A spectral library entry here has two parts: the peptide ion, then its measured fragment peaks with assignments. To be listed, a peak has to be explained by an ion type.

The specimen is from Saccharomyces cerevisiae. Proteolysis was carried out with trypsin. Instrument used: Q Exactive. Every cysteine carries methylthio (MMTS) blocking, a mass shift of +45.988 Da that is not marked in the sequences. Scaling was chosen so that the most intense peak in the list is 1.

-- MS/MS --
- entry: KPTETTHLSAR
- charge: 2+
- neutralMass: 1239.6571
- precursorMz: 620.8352
m/z,Intensität,Zuordnung
86.0964,0.07,imm L/I
101.1071,0.11,a1
171.1121,0.07,PT-CO internal
175.1180,0.29,y1
199.1071,0.07,PT internal
209.1269,0.07,b2-NH3
226.1541,0.56,b2
446.2686,0.12,y4
499.2552,0.07,y9-H2O^2
508.2609,0.11,y9^2
556.7860,0.61,y10^2
583.3277,0.25,y5
611.8298,0.10,prec-H2O^2
612.3213,0.30,prec-NH3^2
684.3724,0.22,y6
785.4188,0.34,y7
914.4605,0.46,y8
997.5053,0.11,y9-H2O
1015.5142,0.63,y9
1112.5597,1.00,y10
Reliability: secure

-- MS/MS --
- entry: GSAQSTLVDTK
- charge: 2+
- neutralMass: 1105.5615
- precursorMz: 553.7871
m/z,Intensität,Zuordnung
84.0448,0.16,imm Q-NH3
84.0811,0.34,imm K-NH3
86.0967,1.00,imm L/I
88.0395,0.12,imm D
101.0711,0.15,imm Q
117.0660,0.05,a2
129.1020,0.58,y1-H2O
130.0862,0.12,y1-NH3
145.0605,0.06,b2
147.1127,0.19,y1
198.0868,0.29,b3-H2O
216.0976,0.10,b3
248.1593,0.40,y2
363.1876,0.26,y3
462.2546,0.14,y4
575.3391,0.10,y5
676.3844,0.20,y6
763.4175,0.56,y7
874.4525,0.11,y8-NH3
891.4785,0.04,y8
Reliability: secure